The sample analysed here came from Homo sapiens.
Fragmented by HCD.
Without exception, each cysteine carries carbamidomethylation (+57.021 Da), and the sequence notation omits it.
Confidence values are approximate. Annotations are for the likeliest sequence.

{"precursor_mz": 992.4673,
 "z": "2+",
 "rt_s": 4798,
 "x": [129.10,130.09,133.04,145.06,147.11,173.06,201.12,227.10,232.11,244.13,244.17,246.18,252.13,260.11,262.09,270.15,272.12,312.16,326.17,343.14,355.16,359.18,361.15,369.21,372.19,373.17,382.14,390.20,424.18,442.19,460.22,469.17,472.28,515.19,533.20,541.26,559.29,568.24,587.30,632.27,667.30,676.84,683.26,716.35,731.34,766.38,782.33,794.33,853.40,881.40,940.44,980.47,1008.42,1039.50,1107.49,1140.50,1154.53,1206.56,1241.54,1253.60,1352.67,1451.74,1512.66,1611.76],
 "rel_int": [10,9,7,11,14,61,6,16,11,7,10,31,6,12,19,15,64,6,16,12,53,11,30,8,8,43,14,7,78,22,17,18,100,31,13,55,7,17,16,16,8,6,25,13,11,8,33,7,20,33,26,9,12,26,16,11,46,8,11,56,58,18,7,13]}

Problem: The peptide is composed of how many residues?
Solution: Peptide length = 17 residues.

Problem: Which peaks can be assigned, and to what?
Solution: 147.11 y1; 246.18 y2; 472.28 y4; 587.30 y5; 716.35 y6; 853.40 y7; 940.44 y8; 1039.50 y9; 1154.53 y10; 1253.60 y11; 1352.67 y12; 676.84 y12²⁺; 1451.74 y13; 1611.76 y14; 173.06 b1; 272.12 b2; 373.17 b3; 533.20 b4; 632.27 b5; 731.34 b6; 1512.66 b13; 129.10 y1-H2O; 130.09 y1-NH3; 355.16 b3-H2O; 515.19 b4-H2O; 145.06 a1; 244.13 a2; 201.12 int(VT); 227.10 int(PE); 232.11 int(CV-CO); 260.11 int(CV); 262.09 int(TC); 326.17 int(PEV); 343.14 int(VTC-H2O); 359.18 int(CVV); 361.15 int(VTC); 382.14 int(HED); 460.22 int(VTCV); 469.17 int(SHED); 133.04 immonium C(cam)

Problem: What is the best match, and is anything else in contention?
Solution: [+43.0058]-EVTCVVVDVSHEDPEVK (firm)